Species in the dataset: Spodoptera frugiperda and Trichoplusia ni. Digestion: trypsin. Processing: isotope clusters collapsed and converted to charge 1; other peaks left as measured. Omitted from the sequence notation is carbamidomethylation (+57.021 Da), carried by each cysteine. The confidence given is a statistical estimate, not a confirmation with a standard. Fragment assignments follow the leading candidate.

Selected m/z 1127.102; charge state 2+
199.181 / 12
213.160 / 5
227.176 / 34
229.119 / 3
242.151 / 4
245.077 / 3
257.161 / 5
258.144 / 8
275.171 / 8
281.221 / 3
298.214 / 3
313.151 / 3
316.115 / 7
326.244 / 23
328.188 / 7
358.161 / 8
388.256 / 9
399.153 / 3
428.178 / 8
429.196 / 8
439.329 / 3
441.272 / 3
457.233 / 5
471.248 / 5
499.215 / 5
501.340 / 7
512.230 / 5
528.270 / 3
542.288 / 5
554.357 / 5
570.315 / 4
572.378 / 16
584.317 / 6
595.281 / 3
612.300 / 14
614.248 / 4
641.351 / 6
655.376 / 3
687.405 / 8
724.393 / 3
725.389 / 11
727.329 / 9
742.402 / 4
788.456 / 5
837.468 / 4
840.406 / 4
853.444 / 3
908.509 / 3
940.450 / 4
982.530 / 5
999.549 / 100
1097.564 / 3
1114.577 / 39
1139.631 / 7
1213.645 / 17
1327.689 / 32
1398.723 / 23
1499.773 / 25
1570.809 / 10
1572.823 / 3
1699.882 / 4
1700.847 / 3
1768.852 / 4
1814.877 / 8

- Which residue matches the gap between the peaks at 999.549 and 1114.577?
  Gap 115.028: aspartate (D), residue mass 115.027.

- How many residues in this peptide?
  21 residues long.

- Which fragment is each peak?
  275.171 [y2], 388.256 [y3], 501.340 [y4], 572.378 [y5], 687.405 [y6], 788.456 [y7], 999.549 [y9], 1114.577 [y10], 1213.645 [y11], 1327.689 [y12], 1398.723 [y13], 1499.773 [y14], 1570.809 [y15], 1814.877 [y17], 227.176 [b2], 326.244 [b3], 439.329 [b4], 554.357 [b5], 1139.631 [b11], 257.161 [y2-H2O], 258.144 [y2-NH3], 982.530 [y9-NH3], 837.468 [b8-H2O], 908.509 [b9-H2O], 199.181 [a2], 213.160 [internal LV], 229.119 [internal LD], 242.151 [internal IQ], 245.077 [internal DE], 298.214 [internal ALI], 313.151 [internal PNT], 316.115 [internal DEA], 328.188 [internal VLD], 358.161 [internal LDE], 428.178 [internal DPNT], 429.196 [internal LDEA], 441.272 [internal LVLD], 457.233 [internal VLDE], 499.215 [internal PNTDA], 612.300 [internal PNTDAL]

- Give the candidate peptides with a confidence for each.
  LLVLDEATANVDPNTDALIQK
Confidence: very high

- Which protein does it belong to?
  ATP-binding cassette sub-family C member 4 (LOC118262414, A0A9R0CUC7, Spodoptera frugiperda), residues 1252 to 1272 (not unique: other genes encoding it, 3).

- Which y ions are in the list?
  y2, y3, y4, y5, y6, y7, y9, y10, y11, y12, y13, y14, y15 and y17.